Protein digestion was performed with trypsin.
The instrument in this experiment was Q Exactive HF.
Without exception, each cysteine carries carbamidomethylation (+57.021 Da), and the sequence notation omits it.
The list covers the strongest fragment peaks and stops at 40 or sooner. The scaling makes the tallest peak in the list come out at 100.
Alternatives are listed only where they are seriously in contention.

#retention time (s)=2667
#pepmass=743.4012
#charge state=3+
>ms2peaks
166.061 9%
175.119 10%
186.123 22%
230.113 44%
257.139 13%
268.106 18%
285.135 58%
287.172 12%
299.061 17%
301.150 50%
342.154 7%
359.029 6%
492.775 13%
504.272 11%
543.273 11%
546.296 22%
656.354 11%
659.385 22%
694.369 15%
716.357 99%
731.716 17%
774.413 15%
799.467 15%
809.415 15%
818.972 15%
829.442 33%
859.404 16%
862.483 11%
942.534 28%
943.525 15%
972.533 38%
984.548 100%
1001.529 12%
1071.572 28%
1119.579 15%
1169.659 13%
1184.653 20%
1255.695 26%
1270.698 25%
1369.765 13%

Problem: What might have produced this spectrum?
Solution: FHGYSPAVVTGKPIDLGGSLGR (confidence 99%)

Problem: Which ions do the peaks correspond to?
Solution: y1 = 175.119 | y6 = 546.296 | y7 = 659.385 | y8 = 774.413 | y10 = 984.548 | y10 2+ = 492.775 | y12 = 1169.659 | y13 = 1270.698 | y14 = 1369.765 | y17 2+ = 818.972 | y18 2+ = 862.483 | y20 2+ = 972.533 | y21 3+ = 694.369 | b2 = 285.135 | b3 = 342.154 | b8 = 859.404 | a2 = 257.139 | internal GK = 186.123 | internal TGK = 287.172